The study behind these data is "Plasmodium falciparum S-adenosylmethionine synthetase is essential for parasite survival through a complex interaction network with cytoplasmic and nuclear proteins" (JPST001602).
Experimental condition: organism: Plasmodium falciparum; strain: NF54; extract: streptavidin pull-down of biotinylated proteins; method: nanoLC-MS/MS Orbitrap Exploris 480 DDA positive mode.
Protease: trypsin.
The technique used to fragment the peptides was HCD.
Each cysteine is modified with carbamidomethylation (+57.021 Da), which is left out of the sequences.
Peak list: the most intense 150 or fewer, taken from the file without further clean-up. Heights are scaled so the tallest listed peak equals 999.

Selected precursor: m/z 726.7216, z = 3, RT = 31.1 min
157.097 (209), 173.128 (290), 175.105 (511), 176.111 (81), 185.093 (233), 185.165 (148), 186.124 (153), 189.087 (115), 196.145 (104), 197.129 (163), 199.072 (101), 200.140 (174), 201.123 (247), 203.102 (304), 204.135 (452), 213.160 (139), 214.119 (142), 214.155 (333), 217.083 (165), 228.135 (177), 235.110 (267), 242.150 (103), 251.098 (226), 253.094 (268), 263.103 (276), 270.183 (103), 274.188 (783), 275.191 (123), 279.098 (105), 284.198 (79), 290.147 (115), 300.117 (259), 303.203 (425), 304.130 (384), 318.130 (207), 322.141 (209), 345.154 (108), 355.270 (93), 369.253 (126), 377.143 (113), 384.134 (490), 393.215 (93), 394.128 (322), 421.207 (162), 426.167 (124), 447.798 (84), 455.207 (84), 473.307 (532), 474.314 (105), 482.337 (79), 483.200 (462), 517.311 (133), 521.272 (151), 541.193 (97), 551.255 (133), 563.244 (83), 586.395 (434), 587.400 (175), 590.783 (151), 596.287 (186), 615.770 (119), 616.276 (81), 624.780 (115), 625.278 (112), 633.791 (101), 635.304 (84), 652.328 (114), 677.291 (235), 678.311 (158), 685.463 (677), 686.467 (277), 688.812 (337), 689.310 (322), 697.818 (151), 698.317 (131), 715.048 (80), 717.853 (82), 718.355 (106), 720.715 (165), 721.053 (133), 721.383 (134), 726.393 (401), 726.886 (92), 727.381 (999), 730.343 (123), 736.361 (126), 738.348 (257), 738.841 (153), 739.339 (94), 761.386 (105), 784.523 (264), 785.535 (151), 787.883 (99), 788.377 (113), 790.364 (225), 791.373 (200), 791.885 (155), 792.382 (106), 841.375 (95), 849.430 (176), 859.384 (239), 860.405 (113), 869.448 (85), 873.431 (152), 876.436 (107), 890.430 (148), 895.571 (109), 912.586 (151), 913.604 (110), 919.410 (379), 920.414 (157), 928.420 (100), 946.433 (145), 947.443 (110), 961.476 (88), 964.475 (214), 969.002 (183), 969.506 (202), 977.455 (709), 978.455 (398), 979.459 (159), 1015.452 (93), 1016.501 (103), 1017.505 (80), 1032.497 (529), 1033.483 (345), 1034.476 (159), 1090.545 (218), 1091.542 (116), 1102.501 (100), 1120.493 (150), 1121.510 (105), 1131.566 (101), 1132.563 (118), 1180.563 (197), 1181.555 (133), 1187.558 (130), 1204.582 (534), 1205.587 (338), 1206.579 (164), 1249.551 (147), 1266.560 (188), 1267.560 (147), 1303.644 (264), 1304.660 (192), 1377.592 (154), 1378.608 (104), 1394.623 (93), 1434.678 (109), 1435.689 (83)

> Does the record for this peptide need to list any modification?
None.

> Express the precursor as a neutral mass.
Neutral mass = 3 × (m/z − 1.00728) = 2177.143 Da.

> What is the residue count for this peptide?
The peptide has 20 residues.

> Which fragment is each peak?
186.124,y2-H2O
204.135,y2
214.155,a2
242.150,b2
270.183,VIG internal
284.198,IGI internal
303.203,y3
369.253,VVIG internal
473.307,y5
474.314,y5 M+1
586.395,y6
587.400,y6 M+1
624.780,b11-H2O^2
625.278,b11-H2O^2 M+1
633.791,b11^2
685.463,y7
686.467,y7 M+1
688.812,b12-H2O^2
689.310,b12-H2O^2 M+1
697.818,b12^2
698.317,b12^2 M+1
720.715,prec-H2O^3
721.053,prec-H2O^3 M+1
721.383,prec-H2O^3 M+2
730.343,b6-NH3
738.348,b13-H2O^2
784.523,y8
787.883,b14-H2O^2
788.377,b14-NH3^2
859.384,b7-NH3
873.431,b16-NH3^2
876.436,b7
895.571,y9-NH3
912.586,y9
946.433,b8-NH3
947.443,b8-NH3 M+1
969.002,y18^2
969.506,y18^2 M+1
1120.493,b10-NH3
1249.551,b11-NH3
1266.560,b11
1267.560,b11 M+1
1377.592,b12-NH3
1394.623,b12

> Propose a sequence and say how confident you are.
QLADRYESSSEQVVIGIVGK 99%
Probable co-eluting peptide: TTDYDFMVNISEEDKDVR/3 at m/z 726.33, with b2 203.102, y2 274.188, b3 318.130, y4 517.311, y8 977.455, y9 1090.545, y10 1204.582, y11 1303.644